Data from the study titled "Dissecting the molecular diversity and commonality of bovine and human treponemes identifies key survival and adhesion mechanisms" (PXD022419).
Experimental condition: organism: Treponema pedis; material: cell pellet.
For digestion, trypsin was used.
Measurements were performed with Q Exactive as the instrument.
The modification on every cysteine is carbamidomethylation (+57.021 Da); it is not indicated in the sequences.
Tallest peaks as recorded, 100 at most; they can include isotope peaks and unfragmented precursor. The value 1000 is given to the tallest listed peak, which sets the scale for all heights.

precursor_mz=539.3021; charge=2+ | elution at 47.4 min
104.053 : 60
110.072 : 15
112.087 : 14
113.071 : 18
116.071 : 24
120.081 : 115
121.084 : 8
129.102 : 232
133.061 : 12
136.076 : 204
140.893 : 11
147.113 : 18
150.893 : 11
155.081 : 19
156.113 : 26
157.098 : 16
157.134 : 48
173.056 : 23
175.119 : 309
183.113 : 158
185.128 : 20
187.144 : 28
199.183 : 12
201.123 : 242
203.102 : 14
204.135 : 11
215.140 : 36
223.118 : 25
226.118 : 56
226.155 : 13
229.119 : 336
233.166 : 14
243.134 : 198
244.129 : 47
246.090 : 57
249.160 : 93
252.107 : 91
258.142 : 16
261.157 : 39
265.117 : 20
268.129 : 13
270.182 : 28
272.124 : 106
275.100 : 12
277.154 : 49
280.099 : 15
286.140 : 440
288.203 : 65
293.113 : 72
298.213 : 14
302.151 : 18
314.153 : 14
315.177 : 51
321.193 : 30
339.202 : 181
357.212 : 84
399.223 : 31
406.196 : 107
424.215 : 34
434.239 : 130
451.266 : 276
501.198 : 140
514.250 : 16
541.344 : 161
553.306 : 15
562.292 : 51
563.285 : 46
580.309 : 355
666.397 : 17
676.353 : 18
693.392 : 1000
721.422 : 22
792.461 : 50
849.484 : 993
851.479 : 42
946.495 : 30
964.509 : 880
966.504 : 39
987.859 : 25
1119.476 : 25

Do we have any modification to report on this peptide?
The answer is no.

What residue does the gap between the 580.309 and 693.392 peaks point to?
The interval measures 113.083 and matches leucine or isoleucine (L/I), residue mass 113.084.

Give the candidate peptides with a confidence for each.
IDGVIEYIR
Assignment confidence: 99%

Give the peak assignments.
112.087  imm(R-NH3)
129.102  int GV-CO
136.076  imm(Y)
157.098  int GV
173.056  int DG
175.119  y1
201.123  a2
215.140  int IE-CO
229.119  b2
243.134  int IE
249.160  int YI-CO
258.142  a3
265.117  int EY-CO
268.129  b3-H2O
270.182  int GVI
272.124  int DGV
275.100  int EY-H2O
277.154  int YI
286.140  b3
288.203  y2
293.113  int EY
399.223  int GVIE
406.196  int IEY
434.239  y3-NH3
451.266  y3
562.292  y4-H2O
563.285  y4-NH3
580.309  y4
693.392  y5
792.461  y6
849.484  y7
946.495  y8-H2O
964.509  y8